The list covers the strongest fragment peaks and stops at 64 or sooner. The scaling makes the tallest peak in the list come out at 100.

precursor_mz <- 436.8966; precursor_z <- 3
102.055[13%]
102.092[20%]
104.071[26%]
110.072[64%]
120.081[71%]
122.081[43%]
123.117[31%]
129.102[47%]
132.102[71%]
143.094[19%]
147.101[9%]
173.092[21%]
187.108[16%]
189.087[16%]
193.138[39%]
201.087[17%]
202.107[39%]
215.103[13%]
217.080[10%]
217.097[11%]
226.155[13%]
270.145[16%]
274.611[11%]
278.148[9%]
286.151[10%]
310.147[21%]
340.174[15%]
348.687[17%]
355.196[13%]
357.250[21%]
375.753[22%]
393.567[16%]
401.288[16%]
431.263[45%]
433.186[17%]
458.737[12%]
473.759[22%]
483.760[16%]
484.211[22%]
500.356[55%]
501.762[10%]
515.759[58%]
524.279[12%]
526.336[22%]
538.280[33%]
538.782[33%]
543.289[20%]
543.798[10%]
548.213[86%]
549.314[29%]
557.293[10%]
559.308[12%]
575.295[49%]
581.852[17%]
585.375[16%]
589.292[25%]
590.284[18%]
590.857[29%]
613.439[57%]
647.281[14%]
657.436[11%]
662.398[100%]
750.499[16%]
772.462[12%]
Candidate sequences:
1. REM[Oxidation]DVIRNFL [very strong]
PTMs: oxidation on M3
Chemical formula: C56H93N17O17S
Monoisotopic mass: 1307.6656 Da
Intensity explained: 31%
Backbone bonds with an ion: 8 of 9
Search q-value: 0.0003
Protein's organism: Homo sapiens
Neutral mass: 1307.668 Da
Peak assignments: Imm-E = 102.055, Imm-F = 120.081, y1 = 132.102, b3^2+ = 217.097, b4^2+ = 274.611, b2 = 286.151, b3 = 433.186, b7^2+ = 458.737, b8^2+ = 515.759, b4 = 548.213, y4 = 549.314, b9^2+ = 589.292, b5 = 647.281, y5 = 662.398
Likely interfering peptide: KESTLHLVLRL (3+), giving y3 = 401.288, y4 = 500.356, b5 = 559.308, y5 = 613.439, y6 = 750.499

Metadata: The sample comes from Homo sapiens. Sample conditions: strain: HMy2.C1R transfected with HLA-B*40:02; material: B lymphoblastoid cells; extract: HLA class I-bound peptides (W6/32 immunoaffinity, acid elution). Take into account that no protease digestion was applied to these peptides. Acquired on Q Exactive with HCD.